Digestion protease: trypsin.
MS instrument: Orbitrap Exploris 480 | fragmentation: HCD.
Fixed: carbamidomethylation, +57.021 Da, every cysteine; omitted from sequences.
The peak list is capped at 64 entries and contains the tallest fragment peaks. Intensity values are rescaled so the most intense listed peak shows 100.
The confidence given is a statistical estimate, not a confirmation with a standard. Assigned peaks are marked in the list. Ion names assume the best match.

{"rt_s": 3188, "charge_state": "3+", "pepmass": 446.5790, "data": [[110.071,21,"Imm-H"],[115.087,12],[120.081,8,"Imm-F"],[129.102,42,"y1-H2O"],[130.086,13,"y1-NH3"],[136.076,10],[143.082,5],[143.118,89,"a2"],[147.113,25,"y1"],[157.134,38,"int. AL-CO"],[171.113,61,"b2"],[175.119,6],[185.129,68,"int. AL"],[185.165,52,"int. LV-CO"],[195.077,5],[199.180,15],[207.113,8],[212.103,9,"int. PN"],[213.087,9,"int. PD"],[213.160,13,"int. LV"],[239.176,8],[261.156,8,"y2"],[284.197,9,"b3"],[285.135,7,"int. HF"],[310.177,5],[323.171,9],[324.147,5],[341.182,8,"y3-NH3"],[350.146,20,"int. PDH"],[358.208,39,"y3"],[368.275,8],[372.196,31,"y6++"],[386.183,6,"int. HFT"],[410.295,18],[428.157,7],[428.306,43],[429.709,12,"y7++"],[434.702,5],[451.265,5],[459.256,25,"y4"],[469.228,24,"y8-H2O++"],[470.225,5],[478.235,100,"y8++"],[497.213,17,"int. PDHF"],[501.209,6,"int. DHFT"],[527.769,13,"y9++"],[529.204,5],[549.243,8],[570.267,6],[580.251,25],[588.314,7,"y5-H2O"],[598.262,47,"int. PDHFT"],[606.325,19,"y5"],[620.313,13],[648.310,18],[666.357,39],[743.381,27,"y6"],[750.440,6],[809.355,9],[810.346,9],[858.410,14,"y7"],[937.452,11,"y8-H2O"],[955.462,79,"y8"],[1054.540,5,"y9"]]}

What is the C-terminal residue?
Lysine, symbol K.

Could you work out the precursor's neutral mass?
A neutral mass of 1336.715 Da follows from (m/z − 1.00728) × 3.

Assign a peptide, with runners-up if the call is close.
VALVPDHFTPNK [0.99]

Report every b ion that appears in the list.
b2 and b3.

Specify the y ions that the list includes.
y1, y2, y3, y4, y5, y6, y7, y8 and y9.